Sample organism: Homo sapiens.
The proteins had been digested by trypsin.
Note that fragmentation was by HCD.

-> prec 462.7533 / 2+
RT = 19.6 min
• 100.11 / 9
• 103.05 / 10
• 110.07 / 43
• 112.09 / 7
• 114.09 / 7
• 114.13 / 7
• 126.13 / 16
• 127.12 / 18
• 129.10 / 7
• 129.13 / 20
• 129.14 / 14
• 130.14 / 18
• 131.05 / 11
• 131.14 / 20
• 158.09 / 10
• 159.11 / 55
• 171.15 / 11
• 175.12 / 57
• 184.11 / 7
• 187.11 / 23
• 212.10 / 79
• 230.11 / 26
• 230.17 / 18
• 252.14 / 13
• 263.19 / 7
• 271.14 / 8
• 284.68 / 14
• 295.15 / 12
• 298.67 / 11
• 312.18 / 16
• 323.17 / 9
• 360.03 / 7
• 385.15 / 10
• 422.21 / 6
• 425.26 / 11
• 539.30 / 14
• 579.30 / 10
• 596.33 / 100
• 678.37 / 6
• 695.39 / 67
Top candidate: (carb)-SVVGNLHR, 0.99
Formula: C38H65N15O12; Calculated mass: 923.4937 Da; Share of listed intensity explained: 62%; Source protein: 28S rRNA (cytosine(4447)-C(5))-methyltransferase (NOP2, P46087); Observed mass: 923.492 Da; Stretches of unproven order: none
Peak labels: y5 (596.33); b2-H2O (212.10); y6 (695.39); y1 (175.12); H immonium (110.07); b2 (230.11); y2 (312.18); y4 (539.30); y2-NH3 (295.15); b1 (131.05); y5 2+ (298.67); y3 (425.26); y5-NH3 (579.30); a1 (103.05); y1-NH3 (158.09); int(VGN) (271.14); R-NH3 immonium (112.09); int(GNLH) (422.21); y6-NH3 (678.37)